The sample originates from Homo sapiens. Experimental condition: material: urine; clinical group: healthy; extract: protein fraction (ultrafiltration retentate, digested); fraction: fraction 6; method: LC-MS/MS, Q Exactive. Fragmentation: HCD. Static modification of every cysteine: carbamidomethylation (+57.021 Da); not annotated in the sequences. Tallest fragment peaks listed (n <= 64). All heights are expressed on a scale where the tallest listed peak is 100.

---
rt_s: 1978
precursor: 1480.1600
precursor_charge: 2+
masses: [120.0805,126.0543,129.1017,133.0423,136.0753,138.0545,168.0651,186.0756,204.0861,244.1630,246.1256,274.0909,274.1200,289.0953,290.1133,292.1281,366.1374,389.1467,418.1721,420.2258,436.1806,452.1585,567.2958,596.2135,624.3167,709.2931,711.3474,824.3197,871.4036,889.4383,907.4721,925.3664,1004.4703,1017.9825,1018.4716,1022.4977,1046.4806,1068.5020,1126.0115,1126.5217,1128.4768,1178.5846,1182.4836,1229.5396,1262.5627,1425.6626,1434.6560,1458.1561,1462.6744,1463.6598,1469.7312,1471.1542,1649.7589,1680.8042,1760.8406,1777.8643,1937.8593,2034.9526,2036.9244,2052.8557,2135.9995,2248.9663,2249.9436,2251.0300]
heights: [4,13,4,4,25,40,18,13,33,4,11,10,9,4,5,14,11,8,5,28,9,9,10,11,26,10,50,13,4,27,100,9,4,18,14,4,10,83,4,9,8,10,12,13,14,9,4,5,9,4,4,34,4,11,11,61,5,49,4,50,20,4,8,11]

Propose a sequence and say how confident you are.
GSYQCIDTPCPPNYQRDPVSGFCLK
Match confidence: 0.99
Other contenders: none in contention

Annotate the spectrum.
imm F 120.0805, y(1)-H2O 129.1017, imm C(cam) 133.0423, imm Y 136.0753, CI-CO internal 246.1256, CI internal 274.1200, QC internal 289.0953, b(3)-H2O 290.1133, YQ internal 292.1281, CID internal 389.1467, b(4)-H2O 418.1721, y(3) 420.2258, b(4) 436.1806, YQC internal 452.1585, y(4) 567.2958, b(5) 596.2135, y(5) 624.3167, b(6) 709.2931, y(6) 711.3474, b(7) 824.3197, y(15)++ 889.4383, y(8) 907.4721, b(8) 925.3664, y(9)-H2O 1004.4703, y(17)++ 1017.9825, y(9) 1022.4977, y(18)++ 1068.5020, y(19)++ 1126.0115, y(19)++ iso1 1126.5217, y(10) 1178.5846, y(21)++ 1262.5627, y(12) 1469.7312, precursor-H2O++ 1471.1542, y(14) 1680.8042, y(15)-NH3 1760.8406, y(15) 1777.8643, y(17) 2034.9526, b(17) 2052.8557, y(18) 2135.9995, b(19) 2248.9663, y(19) 2251.0300

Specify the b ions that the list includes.
b4, b5, b6, b7, b8, b17 and b19.

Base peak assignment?
That's y(8) at m/z 907.4721, in other words the last 8 residues (PVSGFCLK), charge 1+.